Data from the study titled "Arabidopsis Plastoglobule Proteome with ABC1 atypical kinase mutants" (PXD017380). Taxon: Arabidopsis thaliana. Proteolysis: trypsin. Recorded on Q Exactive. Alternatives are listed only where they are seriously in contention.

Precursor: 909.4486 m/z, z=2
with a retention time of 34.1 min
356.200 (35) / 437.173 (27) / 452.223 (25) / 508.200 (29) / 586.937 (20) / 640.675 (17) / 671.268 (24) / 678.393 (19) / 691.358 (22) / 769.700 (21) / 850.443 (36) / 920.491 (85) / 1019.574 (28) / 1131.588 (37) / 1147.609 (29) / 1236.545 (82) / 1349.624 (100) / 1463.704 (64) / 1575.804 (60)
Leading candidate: SGYEAYQVSHNLLLSH - 99%
Modifications: none
Elemental formula: C81H120N22O26
Theoretical neutral mass: 1816.8744 Da
Bonds covered: 8 of 15
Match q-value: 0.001
Residues whose order the peaks leave open: S1-E4, S9-N11, S15-H16
Fragment matches: 1349.624 (b12), 920.491 (y8), 1236.545 (b11), 1575.804 (b14), 1147.609 (y10), 508.200 (b5), 1019.574 (y9), 437.173 (b4), 671.268 (b6), 691.358 (y12²⁺), 678.393 (y6-H2O)